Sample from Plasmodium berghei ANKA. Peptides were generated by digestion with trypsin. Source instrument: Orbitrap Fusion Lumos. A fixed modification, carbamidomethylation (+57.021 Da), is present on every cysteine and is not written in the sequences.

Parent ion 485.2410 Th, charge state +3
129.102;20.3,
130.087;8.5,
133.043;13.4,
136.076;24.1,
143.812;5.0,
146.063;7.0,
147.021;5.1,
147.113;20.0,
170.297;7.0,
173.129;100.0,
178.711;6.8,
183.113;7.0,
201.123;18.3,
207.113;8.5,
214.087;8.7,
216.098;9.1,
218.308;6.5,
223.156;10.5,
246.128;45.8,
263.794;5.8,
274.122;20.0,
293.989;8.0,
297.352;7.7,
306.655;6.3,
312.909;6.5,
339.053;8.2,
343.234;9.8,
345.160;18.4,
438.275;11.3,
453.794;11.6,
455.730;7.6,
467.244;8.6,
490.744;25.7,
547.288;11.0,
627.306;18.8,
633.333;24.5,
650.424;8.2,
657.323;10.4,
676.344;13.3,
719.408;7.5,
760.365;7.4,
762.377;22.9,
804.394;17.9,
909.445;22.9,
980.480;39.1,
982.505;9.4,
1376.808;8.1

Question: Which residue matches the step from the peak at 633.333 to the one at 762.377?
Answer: The residue mass of glutamate (E) is 129.043, which matches the gap of 129.044.

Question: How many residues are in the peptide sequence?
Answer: The peptide is 12 residues long.

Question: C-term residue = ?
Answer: Arginine (R)

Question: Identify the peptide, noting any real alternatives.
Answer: SICLAFESEKNR 99%

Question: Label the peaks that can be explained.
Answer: 173.13 is a2; 246.13 is int IC-CO; 980.48 is y8; 490.74 is y8 2+; 633.33 is y5; 909.45 is y7; 762.38 is y6; 274.12 is int IC; 627.31 is y10 2+; 345.16 is int CLA; 201.12 is b2; 133.04 is C(cam) immonium; 547.29 is y9 2+; 183.11 is b2-H2O